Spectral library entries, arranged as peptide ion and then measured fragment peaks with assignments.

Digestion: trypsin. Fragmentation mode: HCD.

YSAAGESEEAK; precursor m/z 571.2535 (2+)
#1 872.414 (999)
#2 110.072 (816)
#3 744.354 (812)
#4 136.076 (811) [Imm-Y]
#5 175.120 (560)
#6 129.103 (553) [y1-H2O+]
#7 249.099 (486)
#8 267.110 (446)
#9 306.121 (392)
#10 221.104 (360)
#11 902.507 (294)
#12 166.062 (285)
#13 147.113 (263) [y1+]
#14 573.348 (263)
#15 274.189 (249)
#16 903.452 (234)
#17 324.130 (229)
#18 233.093 (219) [b2-H2O+]
#19 223.108 (211) [a2+]
#20 749.333 (199) [y7+]
#21 774.449 (196)
#22 815.392 (191)
#23 225.101 (188)
#24 237.135 (182)
#25 891.408 (181) [y9+]
#26 820.370 (167) [y8+]
#27 377.157 (166)
#28 552.242 (165)
#29 661.369 (163)
#30 505.242 (160)
#31 403.231 (153)
#32 211.145 (149)
#33 242.151 (149)
#34 790.336 (148)
#35 261.157 (143)
#36 349.163 (142)
#37 251.151 (141)
#38 507.278 (135)
#39 304.130 (126) [b3-H2O+]
#40 239.117 (125)
#41 131.118 (124)
#42 978.442 (124) [y10+]
#43 561.285 (118)
#44 239.153 (116)
#45 130.087 (115) [y1-NH3+]
#46 563.269 (115) [y5+]
#47 543.235 (112)
#48 395.168 (109)
#49 251.104 (107) [b2+]
#50 904.422 (105)
#51 569.409 (103)
#52 555.321 (101)
#53 767.414 (99)
#54 324.229 (98)
#55 518.259 (96)
#56 766.412 (96)
#57 629.358 (95)
#58 244.168 (94)
#59 493.764 (91)
#60 195.090 (91)
#61 882.440 (89)
#62 549.288 (88)
#63 178.087 (87)
#64 520.741 (87)
Confidence: 99%